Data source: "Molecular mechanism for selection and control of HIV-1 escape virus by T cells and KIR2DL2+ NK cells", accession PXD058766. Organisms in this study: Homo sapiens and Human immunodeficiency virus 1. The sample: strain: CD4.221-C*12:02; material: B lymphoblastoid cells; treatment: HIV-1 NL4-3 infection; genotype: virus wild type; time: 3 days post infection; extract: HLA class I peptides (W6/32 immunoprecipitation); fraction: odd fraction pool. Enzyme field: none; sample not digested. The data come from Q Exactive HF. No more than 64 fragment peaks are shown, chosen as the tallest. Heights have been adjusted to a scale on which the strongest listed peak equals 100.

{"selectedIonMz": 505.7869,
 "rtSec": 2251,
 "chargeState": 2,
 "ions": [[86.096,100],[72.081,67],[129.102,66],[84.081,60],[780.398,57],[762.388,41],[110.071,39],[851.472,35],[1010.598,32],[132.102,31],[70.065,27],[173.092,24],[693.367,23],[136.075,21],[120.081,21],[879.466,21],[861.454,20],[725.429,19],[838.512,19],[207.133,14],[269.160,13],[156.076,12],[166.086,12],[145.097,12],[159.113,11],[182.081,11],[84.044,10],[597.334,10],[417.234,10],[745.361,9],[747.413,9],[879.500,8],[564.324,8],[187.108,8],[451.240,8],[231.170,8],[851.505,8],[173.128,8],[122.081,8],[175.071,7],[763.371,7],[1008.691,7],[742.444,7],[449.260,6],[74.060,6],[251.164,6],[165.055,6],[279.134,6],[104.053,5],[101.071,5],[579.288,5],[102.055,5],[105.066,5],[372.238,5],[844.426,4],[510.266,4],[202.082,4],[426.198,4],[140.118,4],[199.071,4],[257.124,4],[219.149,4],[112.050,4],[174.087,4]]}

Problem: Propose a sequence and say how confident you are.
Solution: KANHIESVI
Posterior probability: 0.99

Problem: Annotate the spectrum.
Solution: y1 at 132.102; y2 at 231.170; b4 at 451.240; b5 at 564.324; b6 at 693.367; b7 at 780.398; b8 at 879.466; b7-H2O at 762.388; b7-NH3 at 763.371; b8-H2O at 861.454; a8 at 851.472; int. SV-CO at 159.113; int. SV at 187.108; V immonium at 72.081; E-H2O immonium at 84.044; K-NH3 immonium at 84.081; L/I immonium at 86.096; E immonium at 102.055; H immonium at 110.071
Probable co-eluting peptide: TAIKVTQHL/2 at m/z 505.80, with b2 at 173.092; y2 at 269.160; y5 at 597.334; y6 at 725.429; b7 at 742.444; y7 at 838.512; b8 at 879.500